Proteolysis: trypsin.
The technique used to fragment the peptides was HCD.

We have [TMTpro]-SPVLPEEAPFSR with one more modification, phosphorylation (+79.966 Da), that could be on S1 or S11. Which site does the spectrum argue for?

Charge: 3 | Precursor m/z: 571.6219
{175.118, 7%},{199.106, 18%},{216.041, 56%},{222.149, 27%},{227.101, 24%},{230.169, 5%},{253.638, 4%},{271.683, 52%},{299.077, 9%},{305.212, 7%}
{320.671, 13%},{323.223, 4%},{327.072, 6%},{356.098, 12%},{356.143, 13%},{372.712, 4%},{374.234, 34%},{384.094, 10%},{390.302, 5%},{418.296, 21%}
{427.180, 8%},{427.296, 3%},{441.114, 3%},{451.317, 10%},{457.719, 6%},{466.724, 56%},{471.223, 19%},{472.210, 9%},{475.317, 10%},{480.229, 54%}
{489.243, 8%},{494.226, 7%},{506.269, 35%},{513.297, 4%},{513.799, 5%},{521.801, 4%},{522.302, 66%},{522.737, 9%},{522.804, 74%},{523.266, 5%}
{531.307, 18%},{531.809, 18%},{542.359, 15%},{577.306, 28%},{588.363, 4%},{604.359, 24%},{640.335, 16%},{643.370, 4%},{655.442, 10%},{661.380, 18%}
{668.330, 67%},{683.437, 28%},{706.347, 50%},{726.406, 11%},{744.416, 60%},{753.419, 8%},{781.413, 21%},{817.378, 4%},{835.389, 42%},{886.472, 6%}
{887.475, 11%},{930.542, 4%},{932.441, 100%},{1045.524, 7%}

Checked against y8^2 at 466.724, b3 at 668.330 and y8 at 932.441: S1 fits, no fit for S11. The position is S1, as in [TMTpro]-S[Phospho]PVLPEEAPFSR.

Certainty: 99%
Annotated peaks:
932.441: y8
668.330: b3
466.724: y8^2
706.347: y6
835.389: y7
506.269: y4
577.306: y5
683.437: b4-H3PO4
781.413: b4
640.335: a3
356.143: PEE internal
472.210: b1
427.180: PEEA internal
753.419: a4
489.243: y4-NH3
305.212: tag ion
175.118: y1
1045.524: y9
457.719: y8-H2O^2
523.266: y9^2
817.378: y7-H2O
253.638: y4^2